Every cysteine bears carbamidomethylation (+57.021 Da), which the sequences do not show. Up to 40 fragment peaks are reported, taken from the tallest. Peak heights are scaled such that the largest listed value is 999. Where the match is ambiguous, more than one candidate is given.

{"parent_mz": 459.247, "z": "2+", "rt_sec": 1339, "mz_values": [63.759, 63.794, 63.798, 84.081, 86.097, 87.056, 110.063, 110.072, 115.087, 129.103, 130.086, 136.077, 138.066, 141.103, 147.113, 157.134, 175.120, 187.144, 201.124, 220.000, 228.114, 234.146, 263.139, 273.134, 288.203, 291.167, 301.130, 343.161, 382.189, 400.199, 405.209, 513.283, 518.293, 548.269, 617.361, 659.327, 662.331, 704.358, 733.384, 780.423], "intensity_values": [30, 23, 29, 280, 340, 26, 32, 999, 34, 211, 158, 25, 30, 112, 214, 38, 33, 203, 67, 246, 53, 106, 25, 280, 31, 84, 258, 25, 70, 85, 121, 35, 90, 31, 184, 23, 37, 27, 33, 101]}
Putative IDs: {"HYVLNGSK": "50%", "HYVINGSK": "50%"}
Precursor neutral mass: 916.479 Da
Fragment matches for the first candidate: 84.081: immonium K-17, 86.097: immonium L/I, 87.056: immonium N, 110.072: immonium H, 129.103: y1-18, 130.086: y1-17, 136.077: immonium Y, 147.113: y1, 234.146: y2, 263.139: int YV, 273.134: a2, 291.167: y3, 301.130: b2, 382.189: b3-18, 400.199: b3, 405.209: y4, 513.283: b4, 518.293: y5, 617.361: y6, 780.423: y7

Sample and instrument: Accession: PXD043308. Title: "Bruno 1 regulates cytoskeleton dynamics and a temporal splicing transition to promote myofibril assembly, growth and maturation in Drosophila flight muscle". Sample species: Drosophila melanogaster. Conditions of this sample: material: flight muscle. The digest was prepared with trypsin. The spectra come from Q Exactive HF, and fragmentation was by HCD.